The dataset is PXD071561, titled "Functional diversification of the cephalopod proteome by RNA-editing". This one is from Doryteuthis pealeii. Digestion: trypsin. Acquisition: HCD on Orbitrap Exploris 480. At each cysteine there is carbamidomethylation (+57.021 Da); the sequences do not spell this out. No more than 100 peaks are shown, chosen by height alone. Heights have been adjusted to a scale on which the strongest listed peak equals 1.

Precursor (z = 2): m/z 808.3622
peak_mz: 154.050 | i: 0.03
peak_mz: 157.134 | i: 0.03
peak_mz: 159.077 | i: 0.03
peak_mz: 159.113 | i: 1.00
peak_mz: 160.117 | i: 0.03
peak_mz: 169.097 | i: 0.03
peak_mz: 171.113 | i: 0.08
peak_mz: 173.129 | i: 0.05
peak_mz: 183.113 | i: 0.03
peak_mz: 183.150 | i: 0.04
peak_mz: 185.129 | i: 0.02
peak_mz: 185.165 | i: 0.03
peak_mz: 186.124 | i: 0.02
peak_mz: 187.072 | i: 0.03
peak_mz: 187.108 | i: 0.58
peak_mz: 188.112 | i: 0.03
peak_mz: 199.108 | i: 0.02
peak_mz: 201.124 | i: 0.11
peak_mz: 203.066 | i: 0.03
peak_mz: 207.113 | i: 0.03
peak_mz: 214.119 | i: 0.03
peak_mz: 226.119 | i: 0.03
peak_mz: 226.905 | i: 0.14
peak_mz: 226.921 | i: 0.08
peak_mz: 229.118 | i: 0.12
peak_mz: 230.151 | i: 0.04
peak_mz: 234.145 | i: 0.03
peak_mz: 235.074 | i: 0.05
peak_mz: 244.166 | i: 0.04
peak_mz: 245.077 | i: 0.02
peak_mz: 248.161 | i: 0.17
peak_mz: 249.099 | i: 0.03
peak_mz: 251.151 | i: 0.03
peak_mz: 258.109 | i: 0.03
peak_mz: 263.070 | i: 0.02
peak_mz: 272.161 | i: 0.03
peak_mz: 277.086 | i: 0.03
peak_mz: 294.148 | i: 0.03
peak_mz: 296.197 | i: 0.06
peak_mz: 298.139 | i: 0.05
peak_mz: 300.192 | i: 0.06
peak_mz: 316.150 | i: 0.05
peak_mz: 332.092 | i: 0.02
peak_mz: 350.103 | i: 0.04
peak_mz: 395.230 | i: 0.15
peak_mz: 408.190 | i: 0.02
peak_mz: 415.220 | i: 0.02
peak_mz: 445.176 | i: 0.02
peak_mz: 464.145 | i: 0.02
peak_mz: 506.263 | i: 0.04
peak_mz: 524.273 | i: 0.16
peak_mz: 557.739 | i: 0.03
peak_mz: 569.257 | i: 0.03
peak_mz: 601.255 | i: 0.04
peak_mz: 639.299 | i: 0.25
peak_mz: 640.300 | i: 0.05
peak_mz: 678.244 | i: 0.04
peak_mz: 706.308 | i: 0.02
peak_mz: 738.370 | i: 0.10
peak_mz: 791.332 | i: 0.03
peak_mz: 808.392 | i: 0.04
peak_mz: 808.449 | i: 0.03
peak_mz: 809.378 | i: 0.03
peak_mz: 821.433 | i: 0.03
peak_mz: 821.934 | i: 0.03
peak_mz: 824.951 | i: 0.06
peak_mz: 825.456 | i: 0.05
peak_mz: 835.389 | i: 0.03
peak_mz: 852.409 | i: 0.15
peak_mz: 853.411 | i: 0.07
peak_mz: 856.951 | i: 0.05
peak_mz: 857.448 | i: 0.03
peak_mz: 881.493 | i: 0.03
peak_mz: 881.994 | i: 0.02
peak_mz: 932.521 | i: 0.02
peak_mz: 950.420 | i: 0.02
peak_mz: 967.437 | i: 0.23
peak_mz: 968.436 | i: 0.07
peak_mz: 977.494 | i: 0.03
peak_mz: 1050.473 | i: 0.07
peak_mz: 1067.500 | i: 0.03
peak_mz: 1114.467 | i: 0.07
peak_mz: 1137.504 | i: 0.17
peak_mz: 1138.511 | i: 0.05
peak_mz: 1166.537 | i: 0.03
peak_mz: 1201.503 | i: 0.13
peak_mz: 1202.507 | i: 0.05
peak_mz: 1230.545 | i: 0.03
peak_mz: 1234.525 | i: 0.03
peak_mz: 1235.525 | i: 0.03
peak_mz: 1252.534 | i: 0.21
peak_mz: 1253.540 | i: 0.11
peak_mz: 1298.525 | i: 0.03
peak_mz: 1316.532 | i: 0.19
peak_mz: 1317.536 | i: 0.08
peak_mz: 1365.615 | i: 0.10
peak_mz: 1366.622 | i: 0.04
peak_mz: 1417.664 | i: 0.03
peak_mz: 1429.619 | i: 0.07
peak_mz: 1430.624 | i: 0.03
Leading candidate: SVLDSM(+15.99)DNVDEFTK (confidence 0.99)
Modified residues: oxidation on M6 | Elemental formula: C67H106N16O28S | Theoretical neutral mass: 1614.7083 Da | Precursor mass error: +0.9 ppm | Bond coverage: 11 of 13 | Precursor neutral mass: 1614.710 Da | Order not fixed by the main ion series: S1-V2, T13-K14
Matched peaks:
159.113 a2
160.117 a2 iso1
169.097 b2-H2O
186.124 int. NV-CO
187.108 b2
188.112 b2 iso1
201.124 int. LD-CO
203.066 int. DS
214.119 int. NV
229.118 int. LD
230.151 y2-H2O
235.074 int. SM(+15.99)
245.077 int. DE
248.161 y2
263.070 int. M(+15.99)D
298.139 int. LDS-H2O
300.192 b3
316.150 int. LDS
332.092 int. DSM(+15.99)-H2O
350.103 int. DSM(+15.99)
395.230 y3
415.220 b4
464.145 int. SM(+15.99)DN
506.263 y4-H2O
524.273 y4
557.739 y9(2+)
569.257 y10-CH4SO(2+)
601.255 y10(2+)
639.299 y5
640.300 y5 iso1
706.308 y12-H2O(2+)
738.370 y6
835.389 y7-NH3
852.409 y7
853.411 y7 iso1
950.420 y8-NH3
967.437 y8
968.436 y8 iso1
1050.473 y9-CH4SO
1114.467 y9
1137.504 y10-CH4SO
1138.511 y10-CH4SO iso1
1201.503 y10
1202.507 y10 iso1
1252.534 y11-CH4SO
1253.540 y11-CH4SO iso1
1298.525 y11-H2O
1316.532 y11
1317.536 y11 iso1
1365.615 y12-CH4SO
1366.622 y12-CH4SO iso1
1429.619 y12
1430.624 y12 iso1